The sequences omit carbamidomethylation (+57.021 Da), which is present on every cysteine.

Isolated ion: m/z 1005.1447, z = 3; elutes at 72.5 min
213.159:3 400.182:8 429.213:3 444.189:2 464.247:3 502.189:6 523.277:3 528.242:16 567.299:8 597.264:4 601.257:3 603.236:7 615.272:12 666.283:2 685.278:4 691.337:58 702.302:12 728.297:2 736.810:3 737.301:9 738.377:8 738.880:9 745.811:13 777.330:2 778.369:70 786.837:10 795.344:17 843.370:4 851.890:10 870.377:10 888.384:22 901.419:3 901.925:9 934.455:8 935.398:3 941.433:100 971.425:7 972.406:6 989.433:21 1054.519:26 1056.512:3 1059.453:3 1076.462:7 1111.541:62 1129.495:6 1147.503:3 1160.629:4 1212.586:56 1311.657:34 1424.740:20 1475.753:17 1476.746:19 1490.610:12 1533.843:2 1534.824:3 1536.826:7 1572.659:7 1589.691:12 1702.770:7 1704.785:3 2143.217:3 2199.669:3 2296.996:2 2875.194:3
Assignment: PSSQQSSWTSANNDVIVTGIYSPASSSSR
Confidence in the match: very strong
Lower-ranked matches: n/a
PTMs: none; Monoisotopic mass: 3012.4061 Da; Error: +2.1 ppm; Matched intensity: 73%; Bond coverage: 17 of 28; Protein's organism: Homo sapiens; Neutral mass: 3012.412 Da; Residues the ladder does not order: P1-Q4, N12-D14, P23-R29
Interpreted peaks:
213.159 3 int(VI)
400.182 8 b4
429.213 3 n/a
444.189 2 n/a
464.247 3 n/a
502.189 6 n/a
523.277 3 n/a
528.242 16 b5
567.299 8 n/a
597.264 4 b6-H2O
601.257 3 n/a
603.236 7 n/a
615.272 12 b6
666.283 2 n/a
685.278 4 b7-NH3
691.337 58 y7
702.302 12 b7
728.297 2 n/a
736.810 3 n/a
737.301 9 n/a
738.377 8 n/a
738.880 9 n/a
745.811 13 n/a
777.330 2 n/a
778.369 70 y8
786.837 10 n/a
795.344 17 n/a
843.370 4 n/a
851.890 10 n/a
870.377 10 b8-H2O
888.384 22 b8
901.419 3 n/a
901.925 9 n/a
934.455 8 n/a
935.398 3 n/a
941.433 100 y9
971.425 7 b9-H2O
972.406 6 b9-NH3
989.433 21 b9
1054.519 26 y10
1056.512 3 n/a
1059.453 3 n/a
1076.462 7 b10
1111.541 62 y11
1129.495 6 b11-H2O
1147.503 3 b11
1160.629 4 n/a
1212.586 56 y12
1311.657 34 y13
1424.740 20 y14
1475.753 17 n/a
1476.746 19 n/a
1490.610 12 b14
1533.843 2 n/a
1534.824 3 n/a
1536.826 7 n/a
1572.659 7 b15-NH3
1589.691 12 b15
1702.770 7 b16
1704.785 3 n/a
2143.217 3 n/a
2199.669 3 n/a
2296.996 2 n/a
2875.194 3 n/a

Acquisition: The sample was taken from Homo sapiens. Conditions of this sample: strain: A549; material: cells; treatment: TNF-alpha; extract: FLAG-TNF receptor complex pull-down, in-gel digestion; method: SILAC labelling; fraction: 3. Protease used: trypsin. Fragmentation technique: HCD.